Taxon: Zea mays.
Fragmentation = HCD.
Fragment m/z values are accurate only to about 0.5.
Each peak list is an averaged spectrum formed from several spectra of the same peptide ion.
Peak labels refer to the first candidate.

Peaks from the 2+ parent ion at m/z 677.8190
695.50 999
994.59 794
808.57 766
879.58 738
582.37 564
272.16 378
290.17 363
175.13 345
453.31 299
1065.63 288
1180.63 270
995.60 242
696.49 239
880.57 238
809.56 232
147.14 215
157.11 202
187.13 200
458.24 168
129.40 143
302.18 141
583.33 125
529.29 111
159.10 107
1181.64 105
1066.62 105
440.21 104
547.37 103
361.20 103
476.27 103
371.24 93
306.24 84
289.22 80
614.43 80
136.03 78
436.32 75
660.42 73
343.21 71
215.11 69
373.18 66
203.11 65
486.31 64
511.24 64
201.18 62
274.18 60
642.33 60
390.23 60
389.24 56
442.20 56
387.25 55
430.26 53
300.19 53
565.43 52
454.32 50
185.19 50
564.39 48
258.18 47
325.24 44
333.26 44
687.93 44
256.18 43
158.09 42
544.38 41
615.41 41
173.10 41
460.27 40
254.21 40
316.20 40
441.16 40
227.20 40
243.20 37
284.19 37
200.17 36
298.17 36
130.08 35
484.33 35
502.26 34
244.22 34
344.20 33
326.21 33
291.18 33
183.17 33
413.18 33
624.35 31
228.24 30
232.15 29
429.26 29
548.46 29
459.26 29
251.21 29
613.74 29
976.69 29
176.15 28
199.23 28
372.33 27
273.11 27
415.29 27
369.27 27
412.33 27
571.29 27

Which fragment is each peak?
y(2) +MR at 306.24 | y(3) +F at 453.31 | y(4) +E at 582.37 | y(5) +I at 695.50 | y(6) +L at 808.57 | y(7) +A at 879.58 | y(7)^2 at 440.21 | y(8) +D at 994.59 | y(9) +A at 1065.63 | b(3) +SSD at 290.17 | b(4) +A at 361.20 | b(5) +D at 476.27 | b(6) +A at 547.37 | b(7) +L at 660.42 | y(2)-NH3 at 289.22 | y(3)-NH3 at 436.32 | y(4)-H2O at 564.39 | b(2)-H2O at 157.11 | b(3)-H2O at 272.16 | b(4)-H2O at 343.21 | b(5)-H2O at 458.24 | b(6)-H2O at 529.29 | b(7)-H2O at 642.33 | a(2) at 147.14 | a(4) at 333.26 | b(2) or y(1) at 175.13 | y(10) or b(11) at 1180.63 | y(3) isotope at 454.32 | b(6) isotope at 548.46 | y(4) isotope at 583.33 | y(5) isotope at 696.49 | y(6) isotope at 809.56 | y(7) isotope at 880.57 | y(8) isotope at 995.60 | y(9) isotope at 1066.62

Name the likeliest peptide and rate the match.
{"SSDADALIEFMR": "99%"}

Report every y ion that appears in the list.
y2, y3, y4, y5, y6, y7, y8 and y9.

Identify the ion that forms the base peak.
The signal at m/z 695.50 is annotated y(5): the last 5 residues (IEFMR), charge 1+.